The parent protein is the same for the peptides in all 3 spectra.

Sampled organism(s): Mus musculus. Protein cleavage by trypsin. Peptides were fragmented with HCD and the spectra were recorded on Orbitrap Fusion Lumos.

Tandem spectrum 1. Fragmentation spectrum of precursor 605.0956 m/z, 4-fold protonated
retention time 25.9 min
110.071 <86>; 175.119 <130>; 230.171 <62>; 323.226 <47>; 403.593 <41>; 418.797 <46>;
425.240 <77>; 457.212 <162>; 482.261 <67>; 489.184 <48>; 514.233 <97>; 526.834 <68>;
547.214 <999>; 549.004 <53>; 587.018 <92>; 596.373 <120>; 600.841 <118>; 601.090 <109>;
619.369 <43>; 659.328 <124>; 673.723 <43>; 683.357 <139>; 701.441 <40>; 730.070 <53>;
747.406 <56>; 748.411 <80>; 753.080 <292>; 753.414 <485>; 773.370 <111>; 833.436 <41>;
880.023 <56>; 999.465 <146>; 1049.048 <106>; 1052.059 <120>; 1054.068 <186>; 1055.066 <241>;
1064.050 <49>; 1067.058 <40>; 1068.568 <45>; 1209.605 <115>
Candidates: {"(tmtpro)-VK(tmtpro)TDRPLPENPYHSR": "confident, 99%"}
Marked peaks:
110.071 <86> [immonium H]; 175.119 <130> [y_1]; 230.171 <62> [?]; 323.226 <47> [?]; 403.593 <41> [b_5^3]; 418.797 <46> [b_2^2];
425.240 <77> [?]; 457.212 <162> [?]; 482.261 <67> [?]; 489.184 <48> [?]; 514.233 <97> [?]; 526.834 <68> [b_4^2];
547.214 <999> [?]; 549.004 <53> [b_9^3]; 587.018 <92> [b_10^3]; 596.373 <120> [b_5-NH3^2]; 600.841 <118> [prec-NH3^4]; 601.090 <109> [prec-NH3^4 13C];
619.369 <43> [b_11^3]; 659.328 <124> [y_5]; 673.723 <43> [b_12^3]; 683.357 <139> [y_11^2]; 701.441 <40> [b_7-NH3^2]; 730.070 <53> [?];
747.406 <56> [?]; 748.411 <80> [?]; 753.080 <292> [?]; 753.414 <485> [?]; 773.370 <111> [y_6]; 833.436 <41> [?];
880.023 <56> [b_10^2]; 999.465 <146> [y_8]; 1049.048 <106> [?]; 1052.059 <120> [?]; 1054.068 <186> [?]; 1055.066 <241> [?];
1064.050 <49> [?]; 1067.058 <40> [?]; 1068.568 <45> [?]; 1209.605 <115> [y_10]

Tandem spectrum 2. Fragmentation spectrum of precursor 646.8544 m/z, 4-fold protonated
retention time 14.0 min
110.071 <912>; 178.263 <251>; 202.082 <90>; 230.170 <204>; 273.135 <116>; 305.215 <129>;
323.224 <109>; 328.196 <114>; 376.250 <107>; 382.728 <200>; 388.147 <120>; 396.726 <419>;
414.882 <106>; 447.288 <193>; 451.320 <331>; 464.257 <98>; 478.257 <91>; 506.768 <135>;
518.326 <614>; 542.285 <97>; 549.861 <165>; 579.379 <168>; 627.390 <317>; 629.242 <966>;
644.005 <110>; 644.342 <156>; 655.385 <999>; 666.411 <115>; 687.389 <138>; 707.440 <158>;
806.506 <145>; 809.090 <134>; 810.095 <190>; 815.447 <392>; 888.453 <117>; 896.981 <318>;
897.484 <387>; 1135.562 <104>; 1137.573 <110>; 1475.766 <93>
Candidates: {"(tmtpro)-AAAHHYGAQC(cam)DK(tmtpro)TNK(tmtpro)": "confident, 99%"}
Marked peaks:
110.071 <912> [immonium H]; 178.263 <251> [?]; 202.082 <90> [?]; 230.170 <204> [?]; 273.135 <116> [?]; 305.215 <129> [whole tag];
323.224 <109> [?]; 328.196 <114> [b_4^2]; 376.250 <107> [b_1]; 382.728 <200> [?]; 388.147 <120> [?]; 396.726 <419> [b_5^2];
414.882 <106> [?]; 447.288 <193> [b_2]; 451.320 <331> [y_1]; 464.257 <98> [?]; 478.257 <91> [b_6^2]; 506.768 <135> [b_7^2];
518.326 <614> [b_3]; 542.285 <97> [b_8^2]; 549.861 <165> [y_4^2]; 579.379 <168> [?]; 627.390 <317> [a_4]; 629.242 <966> [?];
644.005 <110> [y_11^3]; 644.342 <156> [y_11^3 13C]; 655.385 <999> [b_4]; 666.411 <115> [y_3]; 687.389 <138> [y_6^2]; 707.440 <158> [?];
806.506 <145> [?]; 809.090 <134> [?]; 810.095 <190> [?]; 815.447 <392> [y_9^2]; 888.453 <117> [?]; 896.981 <318> [y_10^2];
897.484 <387> [y_10^2 13C]; 1135.562 <104> [?]; 1137.573 <110> [?]; 1475.766 <93> [?]

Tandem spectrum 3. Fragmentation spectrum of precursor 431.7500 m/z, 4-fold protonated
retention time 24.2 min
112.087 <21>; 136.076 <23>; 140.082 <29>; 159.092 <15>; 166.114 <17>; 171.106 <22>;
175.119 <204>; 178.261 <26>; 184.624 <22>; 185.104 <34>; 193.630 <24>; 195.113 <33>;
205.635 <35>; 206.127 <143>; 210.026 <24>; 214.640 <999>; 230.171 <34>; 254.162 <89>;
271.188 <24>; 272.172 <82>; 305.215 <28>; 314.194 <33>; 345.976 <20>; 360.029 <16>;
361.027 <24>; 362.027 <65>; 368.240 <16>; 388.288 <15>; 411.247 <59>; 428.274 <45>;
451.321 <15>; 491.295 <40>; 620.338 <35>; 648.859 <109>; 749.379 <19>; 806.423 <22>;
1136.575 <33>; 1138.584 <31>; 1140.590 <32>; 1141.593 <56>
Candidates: {"(tmtpro)-WEEK(tmtpro)DPRR": "confident, 99%"}
Marked peaks:
112.087 <21> [immonium R-NH3]; 136.076 <23> [?]; 140.082 <29> [?]; 159.092 <15> [immonium W]; 166.114 <17> [y_2^2]; 171.106 <22> [?];
175.119 <204> [y_1]; 178.261 <26> [?]; 184.624 <22> [?]; 185.104 <34> [?]; 193.630 <24> [?]; 195.113 <33> [?];
205.635 <35> [?]; 206.127 <143> [y_3-NH3^2]; 210.026 <24> [?]; 214.640 <999> [y_3^2]; 230.171 <34> [?]; 254.162 <89> [int PR];
271.188 <24> [?]; 272.172 <82> [?]; 305.215 <28> [whole tag]; 314.194 <33> [y_2-NH3]; 345.976 <20> [?]; 360.029 <16> [?];
361.027 <24> [?]; 362.027 <65> [?]; 368.240 <16> [?]; 388.288 <15> [?]; 411.247 <59> [y_3-NH3]; 428.274 <45> [y_3];
451.321 <15> [?]; 491.295 <40> [b_1]; 620.338 <35> [b_2]; 648.859 <109> [b_5^2]; 749.379 <19> [b_3]; 806.423 <22> [int EEK(tmtpro)D];
1136.575 <33> [?]; 1138.584 <31> [?]; 1140.590 <32> [?]; 1141.593 <56> [?]

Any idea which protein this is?
NADH dehydrogenase [ubiquinone] 1 alpha subcomplex subunit 8 (Ndufa8, Q9DCJ5).

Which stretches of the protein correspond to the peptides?
AAAHHYGAQCDKTNK (27-41), WEEKDPRR (48-55), VKTDRPLPENPYHSR (131-145).

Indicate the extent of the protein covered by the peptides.
The protein has 172 residues and they cover 38 of them (22%).